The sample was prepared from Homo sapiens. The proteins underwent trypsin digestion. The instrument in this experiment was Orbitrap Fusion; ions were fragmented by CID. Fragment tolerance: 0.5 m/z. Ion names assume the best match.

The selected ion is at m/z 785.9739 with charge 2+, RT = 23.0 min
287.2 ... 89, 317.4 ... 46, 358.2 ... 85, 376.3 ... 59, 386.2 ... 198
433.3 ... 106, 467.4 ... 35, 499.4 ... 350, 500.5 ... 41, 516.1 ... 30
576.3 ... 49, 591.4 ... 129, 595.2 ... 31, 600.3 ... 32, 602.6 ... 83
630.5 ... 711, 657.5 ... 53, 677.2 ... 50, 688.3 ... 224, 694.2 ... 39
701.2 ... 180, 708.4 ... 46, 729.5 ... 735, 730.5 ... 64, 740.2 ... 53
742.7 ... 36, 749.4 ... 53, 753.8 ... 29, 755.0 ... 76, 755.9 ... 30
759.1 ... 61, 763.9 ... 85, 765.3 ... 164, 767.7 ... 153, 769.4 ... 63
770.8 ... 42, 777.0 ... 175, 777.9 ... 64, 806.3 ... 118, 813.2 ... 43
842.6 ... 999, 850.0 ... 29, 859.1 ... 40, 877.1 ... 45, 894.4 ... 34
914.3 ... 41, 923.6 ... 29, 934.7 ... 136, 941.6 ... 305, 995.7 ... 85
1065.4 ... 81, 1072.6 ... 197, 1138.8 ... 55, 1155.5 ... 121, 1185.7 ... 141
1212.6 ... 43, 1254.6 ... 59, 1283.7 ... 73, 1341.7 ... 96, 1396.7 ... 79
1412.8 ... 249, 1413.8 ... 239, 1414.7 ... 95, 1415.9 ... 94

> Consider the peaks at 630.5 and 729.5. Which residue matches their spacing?
Here the gap is 99.0, a match for valine (V) with its residue mass of 99.1.

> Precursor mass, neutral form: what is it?
1569.933 Da, the result of (m/z minus 1.00728) times 2.

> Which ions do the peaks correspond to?
376.3 = y1 +K(tmt), 433.3 = y2 +G, 591.4 = y4 +GT, 688.3 = y5 +P, 842.6 = y7 +GP, 941.6 = y8 +V, 1072.6 = y9 +M, 1185.7 = y10 +L, 287.2 = b1 +(tmt)-G, 386.2 = b2 +V, 499.4 = b3 +L, 630.5 = b4 +M, 729.5 = b5 +V, 1138.8 = b10, 923.6 = y8-H2O, 358.2 = a2 or y1-H2O, 777.0 = p-H2O 2+, 500.5 = b3 isotope, 730.5 = b5 isotope

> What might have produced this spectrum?
1. (tmt)-GVLMVGPPGTGK(tmt) (confidence 99%)

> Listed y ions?
y1, y2, y4, y5, y7, y8, y9 and y10.

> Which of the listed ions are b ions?
b1, b2, b3, b4, b5 and b10.

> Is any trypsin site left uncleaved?
No missed sites.